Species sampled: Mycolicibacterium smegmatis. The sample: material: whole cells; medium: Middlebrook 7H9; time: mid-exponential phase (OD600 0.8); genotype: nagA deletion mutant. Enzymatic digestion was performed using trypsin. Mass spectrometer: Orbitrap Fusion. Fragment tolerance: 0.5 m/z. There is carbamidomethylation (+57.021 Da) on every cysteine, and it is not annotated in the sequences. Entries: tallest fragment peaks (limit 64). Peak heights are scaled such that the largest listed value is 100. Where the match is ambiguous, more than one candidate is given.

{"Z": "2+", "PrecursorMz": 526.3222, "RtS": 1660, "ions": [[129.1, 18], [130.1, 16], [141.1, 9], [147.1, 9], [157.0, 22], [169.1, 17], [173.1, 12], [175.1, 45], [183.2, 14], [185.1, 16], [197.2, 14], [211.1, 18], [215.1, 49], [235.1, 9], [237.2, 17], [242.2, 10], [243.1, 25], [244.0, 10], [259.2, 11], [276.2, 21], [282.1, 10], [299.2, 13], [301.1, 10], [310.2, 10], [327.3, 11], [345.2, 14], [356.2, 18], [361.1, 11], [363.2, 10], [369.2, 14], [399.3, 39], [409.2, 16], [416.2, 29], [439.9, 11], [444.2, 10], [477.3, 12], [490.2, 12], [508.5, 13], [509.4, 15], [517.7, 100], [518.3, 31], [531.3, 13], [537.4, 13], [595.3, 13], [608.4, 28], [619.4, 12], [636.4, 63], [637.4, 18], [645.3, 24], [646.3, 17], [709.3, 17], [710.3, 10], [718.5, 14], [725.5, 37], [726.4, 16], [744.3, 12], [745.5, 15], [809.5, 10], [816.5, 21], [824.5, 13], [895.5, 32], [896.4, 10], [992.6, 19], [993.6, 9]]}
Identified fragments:
y1 +R	175.1
y4 +PSG	416.2
y7 +PLV	725.5
y7(2+)	363.2
y8 +V	824.5
y9 +A	895.5
b3 +RAV	327.3
b5 +PL	537.4
b6 +V	636.4
y2-17	215.1
y3-18	301.1
b2-17	211.1
b3-17	310.2
a1	129.1
a3	299.2
precursor-18(2+)	517.7
b6 isotope	637.4
y7 isotope	726.4
y9 isotope	896.4
Candidates:
1) RAVPLVPSGR (confidence 99%)
Modifications: none | Formula: C46H82N16O12 | Calculated monoisotopic mass: 1050.6298 Da | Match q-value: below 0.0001 | From protein: PLP-dependent aminotransferases (MSMEG_5725, A0R470) | Location: 134-143